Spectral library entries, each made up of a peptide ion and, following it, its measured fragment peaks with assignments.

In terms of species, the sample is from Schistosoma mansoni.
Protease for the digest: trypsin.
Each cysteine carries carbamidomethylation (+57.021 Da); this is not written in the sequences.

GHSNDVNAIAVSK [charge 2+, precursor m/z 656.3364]
[101.108,33] imm K
[110.072,246] imm H
[122.072,182]
[128.176,21]
[129.102,288] y1-H2O
[130.086,149] y1-NH3
[136.076,44]
[147.113,199] y1
[150.066,100]
[166.062,21]
[167.093,345] a2
[170.650,21]
[171.112,33] AV internal
[178.061,342]
[195.088,999] b2
[198.465,191]
[200.279,20]
[202.083,21] SN internal
[216.134,151] y2-H2O
[234.099,46]
[234.145,571] y2
[236.116,24]
[246.097,32]
[258.145,38] AVS internal
[263.015,21]
[264.109,110] b3-H2O
[282.120,166] b3
[299.171,22] NAI internal
[308.399,22]
[315.202,21] y3-H2O
[316.555,21]
[317.108,39] SND internal
[333.212,156] y3
[370.209,96] NAIA internal
[395.937,32]
[400.182,36] DVNA internal
[403.839,35]
[404.250,398] y4
[452.790,24]
[469.275,30]
[493.180,38] b5-H2O
[511.190,89] b5
[517.336,101] y5
[534.405,25]
[566.222,26]
[588.374,45] y6
[601.257,74]
[610.261,33] b6
[662.035,30]
[689.262,35]
[702.415,100] y7
[724.298,53] b7
[760.301,144]
[768.350,38]
[777.328,59] b8-H2O
[778.314,106] b8-NH3
[795.339,549] b8
[801.483,69] y8
[908.416,69] b9
[944.418,67]
[961.453,61] b10-H2O
[979.457,234] b10
[1030.549,159] y10
[1117.583,468] y11
Est. probability: 0.99

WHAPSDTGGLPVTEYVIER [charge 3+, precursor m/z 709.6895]
[147.112,27]
[159.113,10]
[169.134,278] PV-CO internal
[175.119,111] y1
[197.129,106] PV internal
[198.607,44]
[201.124,17] VT internal
[209.104,12] HA internal
[216.098,15] TGG internal
[254.150,11]
[298.177,40] PVT internal
[300.119,14] PSD internal
[307.120,14]
[317.176,30]
[324.146,120] b2
[394.552,53]
[395.182,133] b3
[400.220,26] y3-NH3
[417.246,51] y3
[427.220,18] PVTE internal
[463.249,16]
[497.199,12]
[515.209,16] PSDTGG internal
[516.315,64] y4
[535.242,11]
[562.294,15]
[563.786,11]
[586.250,16]
[590.284,12] PVTEY internal
[600.301,21]
[610.282,13]
[623.307,11]
[628.293,13]
[630.690,11]
[649.323,10]
[671.336,25]
[679.377,251] y5
[689.345,13]
[694.295,13] b6
[699.326,11]
[790.414,19] y6-H2O
[808.420,170] y6
[881.384,21]
[891.373,39] b9-H2O
[909.383,317] b9
[909.468,635] y7
[956.469,13]
[994.478,30] a10
[1008.535,220] y8
[1011.507,17]
[1022.470,240] b10
[1025.715,13]
[1087.576,24] y9-H2O
[1105.591,999] y9
[1489.422,17]
[1578.176,178]
[1825.007,21]
Est. probability: 0.99

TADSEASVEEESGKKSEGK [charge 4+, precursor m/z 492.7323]
[141.066,77]
[145.097,999] a2
[146.979,54]
[159.077,66]
[159.113,443]
[170.617,83]
[173.092,316] b2
[175.072,134]
[183.112,68]
[186.124,172] y2-H2O
[187.108,109] y2-NH3
[195.075,80]
[198.182,682]
[199.072,170]
[201.087,77]
[204.135,477] y2
[217.082,337]
[219.216,54]
[229.118,85]
[230.263,55]
[231.098,178]
[241.083,182]
[259.093,107]
[270.108,141] b3-H2O
[273.157,123] SGK internal
[278.164,64]
[288.120,300] b3
[309.045,66]
[311.596,68]
[314.098,134]
[357.142,107] b4-H2O
[367.929,84]
[375.151,118] b4
[398.923,526]
[398.954,102]
[420.211,116] y4
[476.197,102] a5
[486.187,87] b5-H2O
[504.197,104] b5
[548.306,161] y5
[733.424,118] y7
[820.454,272] y8
[865.096,76]
[949.499,113] y9
[1078.492,32]
[1078.511,58]
[1078.530,74] y10
[1078.549,68]
[1078.568,43]
[1078.587,13]
[1595.490,11]
[1595.524,31]
[1595.593,31]
[1595.730,13]
[1595.764,116]
[1595.798,221]
[1595.832,222]
[1595.867,147]
[1595.969,14]
[4783.681,216]
Est. probability: 0.99

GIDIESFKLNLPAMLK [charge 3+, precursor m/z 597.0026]
[129.102,441] y1-H2O
[130.086,88] y1-NH3
[136.076,449]
[143.118,999] a2
[147.112,139] y1
[169.097,44]
[171.113,280] b2
[175.119,71]
[184.072,77]
[185.055,37]
[187.071,57]
[199.180,62]
[201.123,411]
[202.082,114]
[207.113,30]
[215.139,65]
[217.082,31]
[229.118,144]
[230.077,181]
[242.187,29] y2-H2O
[243.134,51]
[251.102,37]
[260.197,126] y2
[272.172,256]
[276.171,36]
[283.145,42]
[286.139,208] b3
[300.137,115] PAM internal
[300.156,69]
[371.138,145]
[371.192,39]
[391.238,76] y3
[393.140,142]
[397.597,53]
[397.643,44]
[401.216,62]
[427.183,55]
[462.274,32] y4
[538.271,201]
[559.327,448] y5
[651.358,297]
[672.411,60] y6
[764.441,245]
[769.437,30]
[786.455,232] y7
[877.521,222]
[899.537,379] y8
[948.566,189]
[950.561,44]
[1027.634,152] y9
[1041.401,30]
[1062.648,50]
[1079.655,29]
[1086.866,34]
[1159.560,46]
[1174.702,32] y10
[1189.694,38]
[1222.122,30]
[1228.661,41]
[1238.007,32]
[1248.707,101]
[1261.731,34] y11
[1590.262,90]
[1590.503,192]
Est. probability: 0.99